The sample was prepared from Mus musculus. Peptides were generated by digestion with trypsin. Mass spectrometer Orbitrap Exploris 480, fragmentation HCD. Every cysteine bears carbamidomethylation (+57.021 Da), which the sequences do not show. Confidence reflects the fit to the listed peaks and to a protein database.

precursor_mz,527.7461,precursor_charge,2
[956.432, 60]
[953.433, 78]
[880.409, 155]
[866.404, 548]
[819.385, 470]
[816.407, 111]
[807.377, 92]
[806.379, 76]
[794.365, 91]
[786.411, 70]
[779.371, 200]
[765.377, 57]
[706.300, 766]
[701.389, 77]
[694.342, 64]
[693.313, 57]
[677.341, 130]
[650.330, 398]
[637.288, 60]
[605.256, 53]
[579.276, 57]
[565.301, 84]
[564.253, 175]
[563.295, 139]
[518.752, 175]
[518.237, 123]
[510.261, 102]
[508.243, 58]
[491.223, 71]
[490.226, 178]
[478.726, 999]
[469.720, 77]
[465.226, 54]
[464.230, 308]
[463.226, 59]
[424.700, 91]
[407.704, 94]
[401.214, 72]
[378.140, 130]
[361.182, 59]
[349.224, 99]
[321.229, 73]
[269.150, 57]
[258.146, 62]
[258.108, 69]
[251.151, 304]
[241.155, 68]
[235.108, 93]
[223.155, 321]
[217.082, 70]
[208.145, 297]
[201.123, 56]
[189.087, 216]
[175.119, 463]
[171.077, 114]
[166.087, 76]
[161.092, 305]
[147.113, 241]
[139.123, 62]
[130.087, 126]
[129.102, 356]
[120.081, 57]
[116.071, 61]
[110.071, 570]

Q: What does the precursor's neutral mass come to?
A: The m/z less the proton mass (1.00728), all multiplied by 2, is 1053.478 Da.

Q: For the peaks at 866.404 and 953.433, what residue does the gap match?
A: The difference is 87.029, which corresponds to serine (S), residue mass 87.032.

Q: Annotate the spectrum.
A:
y1+: 175.119
y4+: 464.230
y5+: 563.295
y6+: 650.330
y7+: 779.371
y8+: 866.404
y9+: 953.433
b2+: 189.087
y8-H2O++: 424.700
b2-H2O+: 171.077
b3-H2O+: 258.108
a2+: 161.092
int. VGT: 258.146

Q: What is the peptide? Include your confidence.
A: TSSESVGTMR
Certainty: firm, 99%